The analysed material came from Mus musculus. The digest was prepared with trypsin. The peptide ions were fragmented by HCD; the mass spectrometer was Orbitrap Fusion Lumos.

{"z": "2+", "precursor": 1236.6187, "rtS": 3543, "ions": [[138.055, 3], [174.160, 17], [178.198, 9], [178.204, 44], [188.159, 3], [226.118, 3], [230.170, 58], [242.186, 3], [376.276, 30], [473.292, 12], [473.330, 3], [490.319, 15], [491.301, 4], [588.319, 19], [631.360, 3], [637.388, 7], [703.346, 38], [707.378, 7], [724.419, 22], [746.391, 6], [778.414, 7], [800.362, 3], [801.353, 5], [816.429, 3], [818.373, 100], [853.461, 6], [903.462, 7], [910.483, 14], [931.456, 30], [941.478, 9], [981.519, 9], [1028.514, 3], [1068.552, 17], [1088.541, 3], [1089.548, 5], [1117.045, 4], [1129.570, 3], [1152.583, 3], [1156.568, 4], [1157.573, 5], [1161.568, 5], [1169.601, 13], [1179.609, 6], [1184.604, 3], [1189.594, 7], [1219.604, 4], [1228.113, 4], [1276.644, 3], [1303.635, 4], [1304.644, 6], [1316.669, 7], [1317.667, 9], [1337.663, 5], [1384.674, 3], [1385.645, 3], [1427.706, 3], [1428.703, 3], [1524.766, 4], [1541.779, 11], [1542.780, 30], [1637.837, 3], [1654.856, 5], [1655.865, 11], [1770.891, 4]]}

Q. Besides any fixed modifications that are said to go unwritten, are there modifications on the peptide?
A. Yes. What should be reported: a TMT 6/10/11-plex tag on K2 and a TMT 6/10/11-plex tag on K18.

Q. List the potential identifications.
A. DK[TMT6plex]DDDLPQFTSAGESFNK[TMT6plex]
Estimated probability: 99%

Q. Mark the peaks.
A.
int(PQ)	226.118
whole tag	230.170
y1	376.276
b2	473.292
y2	490.319
b3	588.319
y3	637.388
b4	703.346
y4	724.419
b5-H2O	800.362
b5-NH3	801.353
b5	818.373
y5	853.461
a6	903.462
y6	910.483
b6	931.456
y7	981.519
b7	1028.514
y8	1068.552
y9-NH3	1152.583
b8	1156.568
b8 isotope	1157.573
y9	1169.601
precursor-NH3^2+	1228.113
b9	1303.635
b9 isotope	1304.644
y10	1316.669
y10 isotope	1317.667
y11-NH3	1427.706
y11-NH3 isotope	1428.703
y12-NH3	1524.766
y12	1541.779
y13-NH3	1637.837
y13	1654.856

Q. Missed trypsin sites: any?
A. Cleavage was missed after K2, for a total of 1.